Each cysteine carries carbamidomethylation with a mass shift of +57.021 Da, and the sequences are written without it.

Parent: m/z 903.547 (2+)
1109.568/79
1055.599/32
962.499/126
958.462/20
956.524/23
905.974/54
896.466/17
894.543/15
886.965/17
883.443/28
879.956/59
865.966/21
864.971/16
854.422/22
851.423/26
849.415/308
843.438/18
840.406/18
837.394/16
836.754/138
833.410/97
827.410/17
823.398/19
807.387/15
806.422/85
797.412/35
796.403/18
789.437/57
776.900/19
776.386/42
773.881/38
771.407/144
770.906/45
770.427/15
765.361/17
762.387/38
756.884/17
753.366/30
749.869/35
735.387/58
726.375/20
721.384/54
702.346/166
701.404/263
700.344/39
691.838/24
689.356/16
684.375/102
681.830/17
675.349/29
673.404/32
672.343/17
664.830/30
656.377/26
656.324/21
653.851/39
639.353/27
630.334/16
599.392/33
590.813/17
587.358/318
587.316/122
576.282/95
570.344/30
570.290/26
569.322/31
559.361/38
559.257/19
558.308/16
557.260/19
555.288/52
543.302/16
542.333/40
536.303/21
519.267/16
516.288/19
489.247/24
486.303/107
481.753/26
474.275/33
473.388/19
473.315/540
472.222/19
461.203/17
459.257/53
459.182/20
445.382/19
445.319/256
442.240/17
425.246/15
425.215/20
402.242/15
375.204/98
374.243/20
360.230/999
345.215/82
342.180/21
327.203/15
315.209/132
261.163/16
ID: APLLKDELDIVIPTIR, 60% or none of these, 40%
Ions assigned:
- y4, 486.30
- y5, 599.39
- prec-18^2+, 894.54

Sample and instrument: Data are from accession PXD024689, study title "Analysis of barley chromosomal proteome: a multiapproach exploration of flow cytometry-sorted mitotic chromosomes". The sample derives from Hordeum vulgare. The study characterises the proteome of barley mitotic metaphase chromosomes purified by flow cytometric sorting, testing several nuclease-assisted protein extraction and peptide fractionation protocols. Enrichment of chromosomal proteins was assessed against the original root-tip homogenate and the chromosome-depleted fraction. Sample conditions: strain: Morex. The enzyme used for digestion was trypsin. Data acquired on maXis.